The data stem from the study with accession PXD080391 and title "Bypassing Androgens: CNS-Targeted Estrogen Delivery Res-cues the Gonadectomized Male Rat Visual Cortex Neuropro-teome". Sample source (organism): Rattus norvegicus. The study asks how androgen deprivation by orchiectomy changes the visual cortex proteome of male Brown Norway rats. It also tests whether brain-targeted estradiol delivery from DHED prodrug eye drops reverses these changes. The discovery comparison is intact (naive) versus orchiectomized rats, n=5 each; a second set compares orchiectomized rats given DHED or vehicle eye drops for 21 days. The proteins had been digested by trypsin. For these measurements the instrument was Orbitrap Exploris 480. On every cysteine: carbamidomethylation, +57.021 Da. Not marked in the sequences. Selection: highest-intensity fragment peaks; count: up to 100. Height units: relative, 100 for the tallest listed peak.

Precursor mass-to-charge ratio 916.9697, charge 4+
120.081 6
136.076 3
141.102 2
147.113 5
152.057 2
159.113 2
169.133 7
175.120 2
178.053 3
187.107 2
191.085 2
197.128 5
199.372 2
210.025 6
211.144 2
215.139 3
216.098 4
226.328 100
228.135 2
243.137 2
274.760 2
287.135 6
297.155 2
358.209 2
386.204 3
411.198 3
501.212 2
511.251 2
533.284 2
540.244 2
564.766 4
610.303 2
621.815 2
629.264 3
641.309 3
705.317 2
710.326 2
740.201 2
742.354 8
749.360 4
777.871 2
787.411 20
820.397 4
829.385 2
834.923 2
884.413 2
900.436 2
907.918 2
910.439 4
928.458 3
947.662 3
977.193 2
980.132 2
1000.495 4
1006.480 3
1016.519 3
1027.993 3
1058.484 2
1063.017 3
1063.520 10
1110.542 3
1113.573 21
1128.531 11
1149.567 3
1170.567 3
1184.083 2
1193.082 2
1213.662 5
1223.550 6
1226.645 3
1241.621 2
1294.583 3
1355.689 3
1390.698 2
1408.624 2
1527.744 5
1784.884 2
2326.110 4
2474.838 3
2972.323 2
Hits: {"VSQAASDLLAYCEAHVREDPLIIPVPASENPFR": "probable, 90%"}
Mods: only the fixed ones | Theoretical neutral mass: 3663.8355 Da | Error: +3.9 ppm | Matched intensity: 17% | Cleavages seen: 12 of 32 | Precursor neutral mass: 3663.850 Da
Identified fragments:
immonium F 120.08
immonium Y 136.08
a2 159.11
y1 175.12
b2 187.11
b3-18 297.16
a4 358.21
b4 386.20
y4 533.28
y6 749.36
y7 820.40
y9 1016.52
b19(2+) 1058.48
y10 1113.57
y11 1226.65
y24(2+) 1390.70
b21 2326.11
Probably co-isolated: AYHEQLSVAEITNACFEPANQMVK, 3+, precursor 917.43. Ions: y1 147.11, b4 501.21, b6 742.35, y7 787.41, b7 829.39, b8 928.46, y9 1063.52, b10 1128.53, y10 1223.55, b11 1241.62, b14 1527.74